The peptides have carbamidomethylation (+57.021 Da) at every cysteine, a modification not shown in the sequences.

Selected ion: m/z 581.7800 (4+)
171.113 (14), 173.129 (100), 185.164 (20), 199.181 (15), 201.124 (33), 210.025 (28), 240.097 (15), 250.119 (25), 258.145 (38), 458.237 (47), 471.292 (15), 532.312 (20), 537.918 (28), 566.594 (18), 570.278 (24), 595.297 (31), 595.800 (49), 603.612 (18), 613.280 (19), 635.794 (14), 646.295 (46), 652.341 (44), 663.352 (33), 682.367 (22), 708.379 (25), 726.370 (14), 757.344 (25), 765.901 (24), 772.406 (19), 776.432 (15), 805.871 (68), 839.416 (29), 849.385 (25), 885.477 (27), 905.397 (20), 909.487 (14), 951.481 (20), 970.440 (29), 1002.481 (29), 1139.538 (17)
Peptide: SLGIQQSPGWMHYMIHGPER, 0.99
Modifications: none
Formula: C103H154N30O28S2
Theoretical neutral mass: 2323.0990 Da
Precursor error: -3.5 ppm
Share of listed intensity explained: 48%
Bond coverage: 12 of 19
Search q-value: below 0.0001
Protein match: Cyclin-dependent kinases regulatory subunit (cks-1, Q17868)
Location: 47-66
Species: Caenorhabditis elegans
Observed mass: 2323.091 Da
Residues the ladder does not order: S1-L2, I4-Q6, G9-W10, G17-R20
Fragment ions:
171.113 14 int LG
173.129 100 a(2)
185.164 20 unassigned
199.181 15 unassigned
201.124 33 b(2)
210.025 28 unassigned
240.097 15 unassigned
250.119 25 unassigned
258.145 38 b(3)
458.237 47 y(4)
471.292 15 unassigned
532.312 20 unassigned
537.918 28 unassigned
566.594 18 y(14)+++
570.278 24 y(9)++
595.297 31 y(5)
595.800 49 unassigned
603.612 18 unassigned
613.280 19 unassigned
635.794 14 y(10)++
646.295 46 unassigned
652.341 44 unassigned
663.352 33 unassigned
682.367 22 unassigned
708.379 25 y(6)
726.370 14 unassigned
757.344 25 y(12)++
765.901 24 unassigned
772.406 19 unassigned
776.432 15 unassigned
805.871 68 y(13)++
839.416 29 y(7)
849.385 25 y(14)++
885.477 27 unassigned
905.397 20 unassigned
909.487 14 unassigned
951.481 20 unassigned
970.440 29 unassigned
1002.481 29 y(8)
1139.538 17 y(9)
Probably mixed in: MRNPGGIDEIMSAINK, 3+, precursor 582.63. Ions: y(5) 532.312, y(6) 663.352, b(7) 726.370, y(7) 776.432, b(9) 970.440

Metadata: Source organism: Caenorhabditis elegans. About 4000 worms per sample lysed with a TissueLyser II, in-solution tryptic digestion, micro-SPE clean-up, LC-MS/MS on a Q Exactive. The protein sample was treated with trypsin for digestion. Instrument | Q Exactive.